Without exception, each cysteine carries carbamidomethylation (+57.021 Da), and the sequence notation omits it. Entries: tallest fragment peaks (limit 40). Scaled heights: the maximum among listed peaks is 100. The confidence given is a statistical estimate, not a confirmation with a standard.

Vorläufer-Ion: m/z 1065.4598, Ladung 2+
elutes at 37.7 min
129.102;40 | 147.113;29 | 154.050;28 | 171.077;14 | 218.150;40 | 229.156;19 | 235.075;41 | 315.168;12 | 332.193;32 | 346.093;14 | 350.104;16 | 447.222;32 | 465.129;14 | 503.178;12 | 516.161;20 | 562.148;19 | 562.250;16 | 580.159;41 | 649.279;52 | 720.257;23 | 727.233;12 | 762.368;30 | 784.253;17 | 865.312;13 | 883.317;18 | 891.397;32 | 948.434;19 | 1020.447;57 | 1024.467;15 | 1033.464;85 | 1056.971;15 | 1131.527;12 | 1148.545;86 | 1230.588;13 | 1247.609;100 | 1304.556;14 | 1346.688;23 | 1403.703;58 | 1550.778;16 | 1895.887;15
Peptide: SM[Oxidation]DDDFGVVKEEISDDNAK - very high
Modified residues: oxidation on M2
Elemental formula: C87H136N22O38S
Precursor mass error: -2.6 ppm
Matched intensity: 88%
Bonds covered: 17 of 18
Protein match: Segment polarity protein dishevelled homolog DVL-3 (DVL3, Q92997)
Position in protein: 48-66
Taxon: Homo sapiens
Residues whose order the peaks leave open: S1-M2
Assigned peaks:
y1-H2O: 129.102
y1: 147.113
b2-CH4SO: 171.077
y2: 218.150
b2: 235.075
y3-NH3: 315.168
y3: 332.193
b3: 350.104
y4: 447.222
b4: 465.129
b5-CH4SO: 516.161
b5-H2O: 562.148
y5: 562.250
b5: 580.159
y6: 649.279
b6: 727.233
y7: 762.368
b7: 784.253
b8-H2O: 865.312
b8: 883.317
y8: 891.397
y17++: 948.434
y9: 1020.447
precursor-CH4SO++: 1033.464
y10-NH3: 1131.527
y10: 1148.545
y11-NH3: 1230.588
y11: 1247.609
y12: 1346.688
y13: 1403.703
y14: 1550.778
y17: 1895.887

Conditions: Sample origin: Homo sapiens. Recorded for this sample: strain: HEK293; material: immunoprecipitated FLAG-DVL3 gel band from cells; genotype: FLAG-DVL3 overexpression; extract: in-gel trypsin/chymotrypsin digest, unenriched; method: nanoLC-MS/MS DDA HCD, 65 min gradient. Digestion was done with trypsin. Fragmentation used: HCD.